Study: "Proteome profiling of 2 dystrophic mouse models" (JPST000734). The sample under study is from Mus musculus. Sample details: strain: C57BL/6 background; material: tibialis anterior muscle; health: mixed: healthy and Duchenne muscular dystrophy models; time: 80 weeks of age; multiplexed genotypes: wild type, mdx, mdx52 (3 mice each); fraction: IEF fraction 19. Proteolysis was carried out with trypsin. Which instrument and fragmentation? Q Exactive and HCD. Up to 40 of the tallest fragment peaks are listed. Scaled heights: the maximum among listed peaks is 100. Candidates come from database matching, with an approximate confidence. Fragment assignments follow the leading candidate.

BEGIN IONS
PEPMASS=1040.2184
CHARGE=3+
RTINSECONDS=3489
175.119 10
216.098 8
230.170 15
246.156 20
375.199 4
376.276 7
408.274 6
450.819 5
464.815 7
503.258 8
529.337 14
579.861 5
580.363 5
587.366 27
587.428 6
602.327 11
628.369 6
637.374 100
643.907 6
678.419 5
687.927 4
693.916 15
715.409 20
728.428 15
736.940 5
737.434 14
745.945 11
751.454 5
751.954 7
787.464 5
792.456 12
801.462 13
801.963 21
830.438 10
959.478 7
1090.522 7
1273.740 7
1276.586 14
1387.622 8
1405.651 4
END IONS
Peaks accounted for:
175.119  y1 +R
246.156  y2 +A
375.199  y3 +E
503.258  y4 +Q
602.327  y5 +V
715.409  y6 +I
830.438  y7 +D
959.478  y8 +E
1090.522  y9 +M
1276.586  y11 +GE
587.428  b1 +(tmt)-K(tmt)
408.274  b2++ +K(succ)
464.815  b3++ +L
529.337  b4++ +E
579.861  b5++ +T
1273.740  b6 +D
637.374  b6++
693.916  b7++ +I
737.434  b8++ +S
801.462  b9++ +Q
1387.622  y12-NH3
628.369  b6-H2O++
728.428  b8-H2O++
792.456  b9-H2O++
216.098  internal SQ
230.170  cleaved tag
580.363  b5++ M+1
801.963  b9++ M+1
Rank 1: (tmt)-K(tmt)K(succ)LETDISQIQGEMEDIVQEAR (probable, 90%)
Modified residues: a TMT 6/10/11-plex tag on the N-terminus, a TMT 6/10/11-plex tag on K1 and succinylation on K2; Calculated monoisotopic mass: 3117.6269 Da; Precursor mass error: +2.1 ppm; Matched intensity: 81%; Backbone bonds with an ion: 19 of 21; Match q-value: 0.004; Residues whose order the peaks leave open: I10-Q11, G12-E13